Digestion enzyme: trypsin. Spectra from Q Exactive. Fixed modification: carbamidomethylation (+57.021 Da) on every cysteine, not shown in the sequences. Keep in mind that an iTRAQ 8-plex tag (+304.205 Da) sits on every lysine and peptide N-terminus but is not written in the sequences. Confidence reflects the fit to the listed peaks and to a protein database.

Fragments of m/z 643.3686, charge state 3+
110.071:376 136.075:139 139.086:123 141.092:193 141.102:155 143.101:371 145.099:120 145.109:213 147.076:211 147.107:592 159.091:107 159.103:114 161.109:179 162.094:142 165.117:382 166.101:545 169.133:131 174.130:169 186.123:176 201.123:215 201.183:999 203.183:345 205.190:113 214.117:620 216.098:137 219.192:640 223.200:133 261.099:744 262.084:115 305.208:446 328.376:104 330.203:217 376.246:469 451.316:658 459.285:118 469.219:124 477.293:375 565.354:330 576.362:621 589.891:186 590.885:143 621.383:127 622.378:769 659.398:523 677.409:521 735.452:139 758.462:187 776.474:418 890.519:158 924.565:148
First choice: ATVTVNTSDLGNK (99%)
Elemental formula: C68[13C]14H142N22[15N]2O28
Error: +0.2 ppm
Matched intensity: 38%
Backbone bonds with an ion: 10 of 12
Neutral mass: 1927.084 Da
Stretches of unproven order: T7-D9
Annotated peaks: tag ion (305.208), b1 (376.246), y1 (451.316), b2-H2O (459.285), b2 (477.293), y2 (565.354), b3 (576.362), y3 (622.378), b4-H2O (659.398), b4 (677.409), y4 (735.452), b5-H2O (758.462), b5 (776.474), b6 (890.519)